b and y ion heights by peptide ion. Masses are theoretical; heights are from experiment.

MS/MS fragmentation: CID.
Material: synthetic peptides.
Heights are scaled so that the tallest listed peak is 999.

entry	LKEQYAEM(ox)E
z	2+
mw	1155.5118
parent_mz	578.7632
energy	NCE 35
242.186 [350] b2+, 295.096 [739] y2+
331.679 [20] b5++, 367.198 [20] b6++
371.229 [170] b3+, 424.138 [430] y3+
431.719 [200] b7++, 495.176 [889] y4+
499.287 [709] b4+, 505.237 [889] b8++
522.221 [60] y8++, 658.239 [939] y5+
662.351 [969] b5+, 733.388 [899] b6+
786.297 [230] y6+, 862.430 [999] b7+
915.340 [779] y7+, 1009.466 [380] b8+
1043.435 [80] y8+

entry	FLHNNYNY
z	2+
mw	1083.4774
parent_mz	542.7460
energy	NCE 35
182.081 [304] y1+, 261.160 [54] b2+
296.124 [261] y2+, 395.188 [54] b6++
398.219 [87] b3+, 412.670 [22] y6++
452.209 [999] b7++, 459.187 [87] y3+
469.212 [33] y7++, 512.262 [304] b4+
573.230 [22] y4+, 626.305 [109] b5+
687.273 [33] y5+, 789.368 [554] b6+
824.332 [33] y6+, 903.411 [825] b7+
937.416 [22] y7+

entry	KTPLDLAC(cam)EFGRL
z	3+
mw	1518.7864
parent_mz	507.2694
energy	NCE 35
230.150 [60] b2+, 246.650 [120] y4++
288.203 [40] y2+, 311.171 [60] y5++
327.203 [20] b3+, 334.703 [50] b6++
345.224 [539] y3+, 370.221 [370] b7++
391.187 [759] y6++, 426.705 [230] y7++
440.287 [60] b4+, 450.236 [659] b8++
483.247 [130] y8++, 492.293 [899] y4+
514.758 [150] b9++, 540.761 [40] y9++
555.314 [140] b5+, 588.292 [480] b10++
597.303 [30] y10++, 616.803 [60] b11++
621.336 [639] y5+, 645.829 [150] y11++
668.398 [280] b6+, 694.853 [999] b12++
696.353 [539] y12++, 739.435 [380] b7+
781.366 [310] y6+, 852.403 [20] y7+
899.466 [70] b8+, 1028.508 [50] b9+

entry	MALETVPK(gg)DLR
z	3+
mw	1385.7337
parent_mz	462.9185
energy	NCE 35
175.119 [121] y1+, 203.085 [121] b2+
288.203 [605] y2+, 316.169 [61] b3+
403.230 [91] y3+, 421.248 [61] y6++
445.212 [91] b4+, 471.772 [61] y7++
536.293 [91] y8++, 546.259 [182] b5+
550.276 [242] b9++, 592.835 [635] y9++
628.354 [999] y10++, 645.368 [272] y4+
742.421 [575] y5+

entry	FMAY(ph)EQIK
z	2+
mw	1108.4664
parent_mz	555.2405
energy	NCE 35
260.197 [10] y2+, 279.116 [190] b2+
350.153 [40] b3+, 416.186 [40] y6++
481.706 [80] y7++, 517.298 [40] y4+
593.183 [30] b4+, 760.328 [160] y5+
831.365 [999] y6+, 850.284 [10] b6+
962.405 [40] y7+, 963.368 [60] b7+

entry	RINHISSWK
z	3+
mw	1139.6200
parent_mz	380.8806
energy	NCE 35
147.113 [40] y1+, 261.151 [340] b4++
310.674 [140] y5++, 317.693 [230] b5++
333.192 [40] y2+, 361.209 [120] b6++
384.235 [70] b3+, 404.725 [30] b7++
420.224 [70] y3+, 492.767 [10] y8++
497.764 [80] b8++, 507.256 [999] y4+
521.294 [699] b4+, 620.340 [160] y5+
634.378 [20] b5+, 808.442 [20] b7+

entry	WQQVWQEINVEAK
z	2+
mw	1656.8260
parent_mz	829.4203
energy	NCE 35
315.145 [200] b2+, 347.193 [130] y3+
443.204 [150] b3+, 446.261 [70] y4+
542.272 [240] b4+, 560.304 [290] y5+
672.351 [40] y11++, 673.388 [210] y6+
728.352 [160] b5+, 736.381 [30] y12++
802.430 [300] y7+, 856.410 [70] b6+
930.489 [430] y8+, 985.453 [70] b7+
1098.537 [150] b8+, 1116.568 [999] y9+
1212.580 [50] b9+, 1215.637 [340] y10+
1311.648 [190] b10+, 1343.695 [529] y11+
1440.691 [80] b11+, 1511.728 [40] b12+

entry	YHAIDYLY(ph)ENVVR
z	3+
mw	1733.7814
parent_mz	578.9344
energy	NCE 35
175.119 [130] y1+, 186.587 [20] b3++
187.132 [10] y3++, 243.129 [20] b4++
244.153 [20] y4++, 274.187 [330] y2+
300.642 [30] b5++, 301.130 [30] b2+
308.674 [20] y5++, 372.167 [50] b3+
373.256 [220] y3+, 382.174 [50] b6++
430.189 [230] y6++, 438.716 [470] b7++
485.251 [80] b4+, 486.731 [330] y7++
487.299 [240] y4+, 560.231 [999] b8++
568.263 [180] y8++, 600.278 [110] b5+
616.341 [410] y5+, 624.752 [270] b9++
625.776 [70] y9++, 682.318 [340] y10++
717.837 [160] y11++, 731.308 [709] b11++
763.341 [460] b6+, 780.842 [270] b12++
786.366 [60] y12++, 859.371 [709] y6+
876.425 [240] b7+, 972.455 [20] y7+
1119.455 [70] b8+

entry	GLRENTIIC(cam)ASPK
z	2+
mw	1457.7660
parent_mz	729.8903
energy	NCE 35
244.166 [375] y2+, 327.214 [78] b3+
331.198 [156] y3+, 336.177 [31] b6++
338.178 [31] y6++, 394.720 [31] y7++
402.235 [78] y4+, 449.261 [16] b8++
456.257 [109] b4+, 502.266 [47] y9++
529.277 [47] b9++, 562.265 [343] y5+
564.795 [109] b10++, 566.787 [62] y10++
570.299 [62] b5+, 608.311 [62] b11++
644.838 [125] y11++, 656.838 [219] b12++
671.347 [172] b6+, 675.349 [390] y6+
701.380 [203] y12++, 784.431 [250] b7+
788.433 [62] y7+, 889.481 [78] y8+
897.515 [484] b8+, 1003.524 [62] y9+
1057.546 [156] b9+, 1128.583 [265] b10+
1132.567 [125] y10+, 1215.615 [999] b11+
1312.668 [31] b12+